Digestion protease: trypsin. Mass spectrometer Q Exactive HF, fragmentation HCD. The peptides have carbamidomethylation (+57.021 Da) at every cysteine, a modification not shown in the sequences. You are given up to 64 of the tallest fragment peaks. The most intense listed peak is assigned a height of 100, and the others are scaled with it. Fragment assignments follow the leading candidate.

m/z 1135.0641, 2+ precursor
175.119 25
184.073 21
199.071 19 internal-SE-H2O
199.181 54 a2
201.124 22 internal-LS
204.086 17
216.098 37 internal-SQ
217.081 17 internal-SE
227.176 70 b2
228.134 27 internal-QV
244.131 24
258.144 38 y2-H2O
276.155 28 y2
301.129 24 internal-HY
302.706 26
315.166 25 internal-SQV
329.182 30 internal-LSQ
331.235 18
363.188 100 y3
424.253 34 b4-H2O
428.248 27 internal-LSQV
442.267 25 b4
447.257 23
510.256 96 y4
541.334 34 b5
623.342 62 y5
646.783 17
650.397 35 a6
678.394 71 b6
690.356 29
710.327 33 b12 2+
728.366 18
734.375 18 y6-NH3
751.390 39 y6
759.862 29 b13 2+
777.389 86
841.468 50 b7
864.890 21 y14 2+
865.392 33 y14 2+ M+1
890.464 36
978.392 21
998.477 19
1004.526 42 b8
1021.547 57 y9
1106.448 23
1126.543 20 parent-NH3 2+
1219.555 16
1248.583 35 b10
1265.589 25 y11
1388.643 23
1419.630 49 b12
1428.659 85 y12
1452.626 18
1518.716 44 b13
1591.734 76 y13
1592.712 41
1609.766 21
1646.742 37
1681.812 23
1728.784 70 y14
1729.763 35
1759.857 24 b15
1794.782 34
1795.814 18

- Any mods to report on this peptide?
  Nope.

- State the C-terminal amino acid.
  Lysine, symbol K.

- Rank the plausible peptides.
  1. ILSQVHYYEDGNVQLFSEK (very high, 99%)

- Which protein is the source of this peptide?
  F-actin-capping protein subunit alpha (cap-1, P34685, Caenorhabditis elegans), residues 189 to 207.

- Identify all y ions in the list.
  y2, y3, y4, y5, y6, y9, y11, y12, y13 and y14.